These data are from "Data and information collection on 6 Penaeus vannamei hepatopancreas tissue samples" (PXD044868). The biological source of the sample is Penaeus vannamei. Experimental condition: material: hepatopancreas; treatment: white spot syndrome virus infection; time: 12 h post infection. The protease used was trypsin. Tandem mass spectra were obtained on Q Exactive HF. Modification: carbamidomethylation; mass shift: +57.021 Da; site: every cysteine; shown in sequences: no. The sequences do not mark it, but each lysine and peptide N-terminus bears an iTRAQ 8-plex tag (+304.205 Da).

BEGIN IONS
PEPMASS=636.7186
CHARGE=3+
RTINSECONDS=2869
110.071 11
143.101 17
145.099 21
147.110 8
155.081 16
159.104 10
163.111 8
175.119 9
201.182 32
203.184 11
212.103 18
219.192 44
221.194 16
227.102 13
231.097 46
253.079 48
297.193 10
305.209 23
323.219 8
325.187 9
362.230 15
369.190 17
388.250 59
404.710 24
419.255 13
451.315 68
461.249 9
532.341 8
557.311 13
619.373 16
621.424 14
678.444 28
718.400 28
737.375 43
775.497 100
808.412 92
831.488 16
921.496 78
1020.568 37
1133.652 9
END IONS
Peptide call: GPYDAIVLPGGLK
Match confidence: 0.99
Other candidates: none
Mods: only the fixed ones | Molecular formula: C75[13C]14H146N20[15N]2O23 | Calculated mass: 1907.1342 Da | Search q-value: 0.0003 | Neutral mass: 1907.134 Da
Annotated peaks: [(155.081, "int(PG)"), (212.103, "int(PGG)"), (305.209, "cleaved tag"), (325.187, "int(LPGG)"), (362.230, "b1"), (388.250, "y5++"), (451.315, "y1"), (621.424, "y3"), (678.444, "y4"), (737.375, "b4"), (775.497, "y5"), (808.412, "b5"), (921.496, "b6"), (1020.568, "b7"), (1133.652, "b8")]